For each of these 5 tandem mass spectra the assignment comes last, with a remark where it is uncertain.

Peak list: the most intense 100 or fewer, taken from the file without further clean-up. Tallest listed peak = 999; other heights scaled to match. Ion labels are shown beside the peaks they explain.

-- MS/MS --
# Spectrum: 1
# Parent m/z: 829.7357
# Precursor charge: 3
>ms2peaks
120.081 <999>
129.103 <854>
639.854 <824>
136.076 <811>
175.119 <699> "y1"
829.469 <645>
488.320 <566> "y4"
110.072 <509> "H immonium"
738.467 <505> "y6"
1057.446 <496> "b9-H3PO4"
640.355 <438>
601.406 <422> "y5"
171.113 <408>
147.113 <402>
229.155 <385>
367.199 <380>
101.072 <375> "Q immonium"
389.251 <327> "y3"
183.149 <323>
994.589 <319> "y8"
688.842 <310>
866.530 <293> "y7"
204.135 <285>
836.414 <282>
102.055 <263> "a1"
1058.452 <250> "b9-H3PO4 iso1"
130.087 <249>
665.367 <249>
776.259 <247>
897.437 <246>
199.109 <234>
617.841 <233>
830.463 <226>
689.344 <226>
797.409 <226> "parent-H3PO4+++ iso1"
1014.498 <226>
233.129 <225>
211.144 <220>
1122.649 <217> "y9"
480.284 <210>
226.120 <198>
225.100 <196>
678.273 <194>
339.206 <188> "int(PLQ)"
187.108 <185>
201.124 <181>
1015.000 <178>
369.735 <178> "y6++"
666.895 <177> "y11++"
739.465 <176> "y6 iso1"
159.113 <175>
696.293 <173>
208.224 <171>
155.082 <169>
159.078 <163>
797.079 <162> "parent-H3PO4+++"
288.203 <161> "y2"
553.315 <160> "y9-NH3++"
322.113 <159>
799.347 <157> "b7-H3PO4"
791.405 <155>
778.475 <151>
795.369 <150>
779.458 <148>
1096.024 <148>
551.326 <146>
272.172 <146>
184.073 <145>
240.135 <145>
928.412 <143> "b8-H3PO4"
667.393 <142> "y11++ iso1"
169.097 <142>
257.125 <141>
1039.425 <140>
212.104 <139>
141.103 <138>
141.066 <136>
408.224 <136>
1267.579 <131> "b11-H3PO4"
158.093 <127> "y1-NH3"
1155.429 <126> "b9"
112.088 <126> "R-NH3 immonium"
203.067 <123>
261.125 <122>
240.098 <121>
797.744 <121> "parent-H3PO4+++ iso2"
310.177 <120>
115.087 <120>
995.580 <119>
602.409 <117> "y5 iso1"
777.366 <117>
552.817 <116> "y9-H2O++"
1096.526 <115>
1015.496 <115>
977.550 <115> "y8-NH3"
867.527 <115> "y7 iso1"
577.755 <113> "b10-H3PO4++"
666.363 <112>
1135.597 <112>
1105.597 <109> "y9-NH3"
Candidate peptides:
- EATREET(ph)EEPLQQQHIVTLR (prob. 95%)
- EAT(ph)REETEEPLQQQHIVTLR (prob. 5%)
The doubt is over which residue is modified.
Modifications: phosphorylation on T7
Mass error: +2.0 ppm
Bond coverage: 10 of 19
Species: Neurospora crassa

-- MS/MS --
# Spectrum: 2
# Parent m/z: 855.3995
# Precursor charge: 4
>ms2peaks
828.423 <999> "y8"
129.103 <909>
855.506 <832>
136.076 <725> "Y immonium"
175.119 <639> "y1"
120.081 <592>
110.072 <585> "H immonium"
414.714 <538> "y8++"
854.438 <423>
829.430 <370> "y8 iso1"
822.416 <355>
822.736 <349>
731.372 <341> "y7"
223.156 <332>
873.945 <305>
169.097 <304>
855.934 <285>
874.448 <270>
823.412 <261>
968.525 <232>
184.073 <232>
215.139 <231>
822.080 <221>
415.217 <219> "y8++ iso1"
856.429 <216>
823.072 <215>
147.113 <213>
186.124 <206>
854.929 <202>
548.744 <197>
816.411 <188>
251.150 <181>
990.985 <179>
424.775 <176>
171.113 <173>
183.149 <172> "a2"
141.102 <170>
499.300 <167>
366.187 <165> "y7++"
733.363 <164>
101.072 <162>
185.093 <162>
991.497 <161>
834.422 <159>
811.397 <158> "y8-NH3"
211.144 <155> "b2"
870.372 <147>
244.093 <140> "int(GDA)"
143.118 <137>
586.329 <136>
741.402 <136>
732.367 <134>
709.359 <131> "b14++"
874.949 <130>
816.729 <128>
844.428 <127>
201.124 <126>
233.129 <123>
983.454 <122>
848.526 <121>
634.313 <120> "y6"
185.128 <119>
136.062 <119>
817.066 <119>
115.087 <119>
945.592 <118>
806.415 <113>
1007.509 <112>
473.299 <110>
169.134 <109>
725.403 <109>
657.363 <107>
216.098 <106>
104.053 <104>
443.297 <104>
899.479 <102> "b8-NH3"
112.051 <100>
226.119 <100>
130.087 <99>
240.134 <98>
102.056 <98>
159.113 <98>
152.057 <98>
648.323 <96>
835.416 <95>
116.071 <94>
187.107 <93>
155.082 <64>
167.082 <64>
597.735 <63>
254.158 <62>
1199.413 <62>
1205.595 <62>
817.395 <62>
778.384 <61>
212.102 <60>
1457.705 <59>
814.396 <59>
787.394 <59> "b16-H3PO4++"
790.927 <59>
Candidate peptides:
- LPSHIRDPSAASNASS(ph)LTGDAYLADPPSAVSDR (prob. 30%)
- LPSHIRDPSAASNAS(ph)SLTGDAYLADPPSAVSDR (prob. 25%)
- LPSHIRDPSAASNASSLTGDAY(ph)LADPPSAVSDR (prob. 15%)
The doubt is over which residue is modified.

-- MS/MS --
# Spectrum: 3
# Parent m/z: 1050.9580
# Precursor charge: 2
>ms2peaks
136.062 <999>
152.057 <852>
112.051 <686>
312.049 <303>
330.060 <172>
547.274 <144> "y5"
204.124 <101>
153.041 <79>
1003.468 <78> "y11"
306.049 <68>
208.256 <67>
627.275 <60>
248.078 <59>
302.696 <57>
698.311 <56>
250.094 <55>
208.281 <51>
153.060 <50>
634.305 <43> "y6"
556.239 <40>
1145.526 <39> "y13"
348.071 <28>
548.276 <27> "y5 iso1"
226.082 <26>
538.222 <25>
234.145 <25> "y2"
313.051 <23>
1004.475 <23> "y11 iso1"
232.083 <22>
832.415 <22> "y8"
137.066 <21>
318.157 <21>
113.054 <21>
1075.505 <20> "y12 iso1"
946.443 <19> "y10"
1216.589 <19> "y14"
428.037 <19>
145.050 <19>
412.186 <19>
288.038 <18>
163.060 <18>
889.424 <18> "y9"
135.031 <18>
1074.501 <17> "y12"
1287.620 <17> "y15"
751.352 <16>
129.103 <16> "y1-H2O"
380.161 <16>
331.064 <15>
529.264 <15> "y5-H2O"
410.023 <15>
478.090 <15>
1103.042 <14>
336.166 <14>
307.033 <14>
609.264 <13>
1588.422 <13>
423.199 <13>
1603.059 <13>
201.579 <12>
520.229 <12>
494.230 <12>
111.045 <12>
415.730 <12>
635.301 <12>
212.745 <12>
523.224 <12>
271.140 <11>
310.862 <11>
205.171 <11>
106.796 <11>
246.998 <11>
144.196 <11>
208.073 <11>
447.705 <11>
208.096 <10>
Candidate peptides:
- ASSTTGS(ph)AAAAAAGGGPTSPSESK (prob. 30%)
- ASSTT(ph)GSAAAAAAGGGPTSPSESK (prob. 25%)
- ASST(ph)TGSAAAAAAGGGPTSPSESK (prob. 15%)
- ASS(ph)TTGSAAAAAAGGGPTSPSESK (prob. 10%)
The doubt is over which residue is modified.

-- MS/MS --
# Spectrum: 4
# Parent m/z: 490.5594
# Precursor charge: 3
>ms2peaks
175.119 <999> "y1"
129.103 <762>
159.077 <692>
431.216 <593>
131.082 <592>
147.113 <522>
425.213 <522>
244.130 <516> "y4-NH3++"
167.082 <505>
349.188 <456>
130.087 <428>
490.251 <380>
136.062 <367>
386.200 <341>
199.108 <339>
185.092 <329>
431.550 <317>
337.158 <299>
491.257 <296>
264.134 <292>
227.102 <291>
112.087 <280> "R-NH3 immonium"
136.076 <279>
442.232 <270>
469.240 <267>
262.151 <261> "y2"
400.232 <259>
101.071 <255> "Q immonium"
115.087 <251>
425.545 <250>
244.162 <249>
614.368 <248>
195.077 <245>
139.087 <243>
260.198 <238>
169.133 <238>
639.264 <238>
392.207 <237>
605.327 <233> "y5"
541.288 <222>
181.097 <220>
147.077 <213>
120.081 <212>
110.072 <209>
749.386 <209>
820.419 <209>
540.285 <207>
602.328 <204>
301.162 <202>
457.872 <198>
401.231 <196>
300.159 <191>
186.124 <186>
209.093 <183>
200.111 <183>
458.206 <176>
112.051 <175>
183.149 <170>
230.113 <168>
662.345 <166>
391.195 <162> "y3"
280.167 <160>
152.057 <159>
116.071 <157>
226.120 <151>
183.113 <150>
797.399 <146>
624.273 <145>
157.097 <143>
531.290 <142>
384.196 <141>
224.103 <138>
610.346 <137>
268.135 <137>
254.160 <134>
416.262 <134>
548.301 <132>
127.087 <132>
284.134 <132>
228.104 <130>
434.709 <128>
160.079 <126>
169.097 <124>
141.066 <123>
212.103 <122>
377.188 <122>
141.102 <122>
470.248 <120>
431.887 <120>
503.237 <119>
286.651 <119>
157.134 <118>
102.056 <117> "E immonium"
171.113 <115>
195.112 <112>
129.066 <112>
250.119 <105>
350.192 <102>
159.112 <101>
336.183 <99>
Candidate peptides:
- TSS(ph)PGQVQTLESR (prob. 40%)
- TSSPGQVQT(ph)LESR (prob. 25%)
- TS(ph)SPGQVQTLESR (prob. 20%)
The doubt is over which residue is modified.
Species: Neurospora crassa

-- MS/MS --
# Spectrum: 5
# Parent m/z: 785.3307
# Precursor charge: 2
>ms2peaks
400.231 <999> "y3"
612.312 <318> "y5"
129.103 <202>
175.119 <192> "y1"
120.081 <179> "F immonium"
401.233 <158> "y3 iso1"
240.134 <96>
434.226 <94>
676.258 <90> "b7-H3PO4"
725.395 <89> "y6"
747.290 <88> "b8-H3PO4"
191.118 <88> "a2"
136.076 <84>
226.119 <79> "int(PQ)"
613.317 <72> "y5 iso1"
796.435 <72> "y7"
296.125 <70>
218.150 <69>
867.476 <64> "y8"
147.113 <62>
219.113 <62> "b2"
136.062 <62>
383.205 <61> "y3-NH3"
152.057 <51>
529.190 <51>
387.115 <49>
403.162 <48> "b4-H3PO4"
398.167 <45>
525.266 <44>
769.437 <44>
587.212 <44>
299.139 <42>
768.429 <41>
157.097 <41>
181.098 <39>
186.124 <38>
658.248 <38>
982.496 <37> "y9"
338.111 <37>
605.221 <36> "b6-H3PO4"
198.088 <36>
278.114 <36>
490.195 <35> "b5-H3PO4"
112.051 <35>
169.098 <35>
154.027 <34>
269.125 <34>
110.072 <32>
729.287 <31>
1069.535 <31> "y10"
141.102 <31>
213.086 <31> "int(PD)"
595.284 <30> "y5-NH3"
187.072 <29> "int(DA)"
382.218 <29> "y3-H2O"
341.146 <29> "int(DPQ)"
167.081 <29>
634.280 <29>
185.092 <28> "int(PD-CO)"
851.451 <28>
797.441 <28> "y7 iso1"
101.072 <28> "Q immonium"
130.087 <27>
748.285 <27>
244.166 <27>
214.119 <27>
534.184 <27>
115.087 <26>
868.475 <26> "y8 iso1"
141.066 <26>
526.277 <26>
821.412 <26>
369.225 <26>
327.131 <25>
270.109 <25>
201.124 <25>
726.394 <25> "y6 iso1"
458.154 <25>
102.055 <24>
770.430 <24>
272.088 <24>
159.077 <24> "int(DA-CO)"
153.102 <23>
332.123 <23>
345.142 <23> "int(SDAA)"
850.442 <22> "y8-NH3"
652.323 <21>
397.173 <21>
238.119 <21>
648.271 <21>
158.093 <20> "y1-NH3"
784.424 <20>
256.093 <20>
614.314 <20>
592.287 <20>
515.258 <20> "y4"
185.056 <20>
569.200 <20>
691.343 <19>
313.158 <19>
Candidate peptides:
- AFS(ph)DSDAAIPDPQR (prob. 90%)
- AFSDS(ph)DAAIPDPQR (prob. 10%)
The doubt is over which residue is modified.
Modifications: phosphorylation on S3
Mass error: -2.5 ppm
Bond coverage: 10 of 13
Species: Neurospora crassa

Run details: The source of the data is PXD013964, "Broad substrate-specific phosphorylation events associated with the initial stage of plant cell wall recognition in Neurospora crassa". The biological material was derived from Neurospora crassa. The study asks how Neurospora crassa changes protein phosphorylation in the first minutes after sensing plant cell wall-related sugars. Sucrose-grown wild-type mycelium was starved briefly, then shifted for 2 min to D-galacturonic acid plus L-rhamnose, D-glucose, D-xylose, cellobiose or glucomannodextrins, or kept for 1 h without carbon, with 4 biological replicates. Global proteome and IMAC-enriched phosphoproteome were measured label-free. Digest: trypsin. MS used: Q Exactive.